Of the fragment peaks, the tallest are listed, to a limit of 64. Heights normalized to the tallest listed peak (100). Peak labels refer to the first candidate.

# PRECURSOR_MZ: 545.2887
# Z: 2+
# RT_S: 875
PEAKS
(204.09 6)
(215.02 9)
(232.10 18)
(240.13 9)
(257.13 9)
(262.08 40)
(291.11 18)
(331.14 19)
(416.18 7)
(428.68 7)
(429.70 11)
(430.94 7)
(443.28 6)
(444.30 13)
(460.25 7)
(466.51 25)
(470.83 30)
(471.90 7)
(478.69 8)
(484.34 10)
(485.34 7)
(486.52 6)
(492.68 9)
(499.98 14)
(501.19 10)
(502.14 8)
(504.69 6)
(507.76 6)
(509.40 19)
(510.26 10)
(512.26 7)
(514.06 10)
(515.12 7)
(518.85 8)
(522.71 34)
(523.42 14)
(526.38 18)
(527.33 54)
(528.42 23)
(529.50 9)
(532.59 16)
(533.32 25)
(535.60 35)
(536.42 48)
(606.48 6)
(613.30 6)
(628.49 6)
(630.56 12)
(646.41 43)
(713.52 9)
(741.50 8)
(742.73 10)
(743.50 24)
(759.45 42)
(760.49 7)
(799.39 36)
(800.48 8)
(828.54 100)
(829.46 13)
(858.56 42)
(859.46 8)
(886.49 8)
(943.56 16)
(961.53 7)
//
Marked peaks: 262.08 is y2 +DK; 533.32 is y4 +RD; 646.41 is y5 +I; 759.45 is y6 +I; 858.56 is y7 +V; 232.10 is b2 +AC[Carbamidomethyl]; 331.14 is b3 +V; 444.30 is b4 +I; 713.52 is b6 +IR; 828.54 is b7 +D; 943.56 is b8 +D; 628.49 is y5-H2O; 741.50 is y6-H2O; 204.09 is a2; 536.42 is p-H2O 2+; 760.49 is y6 13C; 829.46 is b7 13C; 859.46 is y7 13C
Candidate peptides:
- AC[Carbamidomethyl]VIIRDDK - 99%
Elemental formula: C45H80N14O15S | Theoretical neutral mass: 1088.5648 Da | Error: -1.8 ppm | Explained intensity: 43% | Protein: Large ribosomal subunit protein uL14 (rplN, P12875) | Species: Bacillus subtilis | Specificity: one end was not made by the enzyme | Residues the ladder does not order: A1-C2

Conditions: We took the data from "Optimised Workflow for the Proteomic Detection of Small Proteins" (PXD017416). Sample: Bacillus subtilis subsp. subtilis str. 168. Conditions of this sample: strain: 168 trp+; material: cells (intracellular proteins); extract: Lys-C digest; method: LTQ Orbitrap Elite, CID. Fragmentation mode: CID. The fragment scans are low resolution (about ±0.5 m/z).